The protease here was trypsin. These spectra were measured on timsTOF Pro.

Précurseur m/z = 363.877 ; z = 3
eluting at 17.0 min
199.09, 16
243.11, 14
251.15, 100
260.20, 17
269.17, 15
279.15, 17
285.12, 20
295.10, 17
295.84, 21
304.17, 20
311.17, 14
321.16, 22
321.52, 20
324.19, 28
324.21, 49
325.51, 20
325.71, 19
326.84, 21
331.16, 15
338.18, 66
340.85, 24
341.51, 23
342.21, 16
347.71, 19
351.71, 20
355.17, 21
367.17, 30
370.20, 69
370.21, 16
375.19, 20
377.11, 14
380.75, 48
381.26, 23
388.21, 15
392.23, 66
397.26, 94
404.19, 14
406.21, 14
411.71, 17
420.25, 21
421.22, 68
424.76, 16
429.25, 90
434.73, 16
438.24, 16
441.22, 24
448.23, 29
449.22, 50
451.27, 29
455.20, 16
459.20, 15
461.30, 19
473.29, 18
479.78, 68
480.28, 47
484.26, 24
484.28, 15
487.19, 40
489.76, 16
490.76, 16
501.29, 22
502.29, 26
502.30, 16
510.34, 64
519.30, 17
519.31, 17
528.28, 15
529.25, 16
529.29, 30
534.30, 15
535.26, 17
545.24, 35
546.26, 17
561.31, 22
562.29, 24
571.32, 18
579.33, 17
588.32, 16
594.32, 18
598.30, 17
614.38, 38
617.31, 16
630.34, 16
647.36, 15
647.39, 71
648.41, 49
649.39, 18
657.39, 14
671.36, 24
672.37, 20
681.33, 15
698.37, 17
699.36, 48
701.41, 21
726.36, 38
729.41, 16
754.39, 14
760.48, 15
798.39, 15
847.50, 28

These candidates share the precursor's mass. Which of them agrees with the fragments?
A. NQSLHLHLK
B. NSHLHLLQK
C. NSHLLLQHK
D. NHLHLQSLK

A = NQSLHLHLK. How many b and y ions does each candidate match? 9 for A, 0 for B, 0 for C and 1 for D.

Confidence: 98%
Ions assigned: y2+ (260.20); y3+ (397.26); y4+ (510.34); y5+ (647.39); y5++ (324.21); y6+ (760.48); y6++ (380.75); y7+ (847.50); b2+ (243.11); y8-NH3++ (479.78); b6-H2O++ (338.18)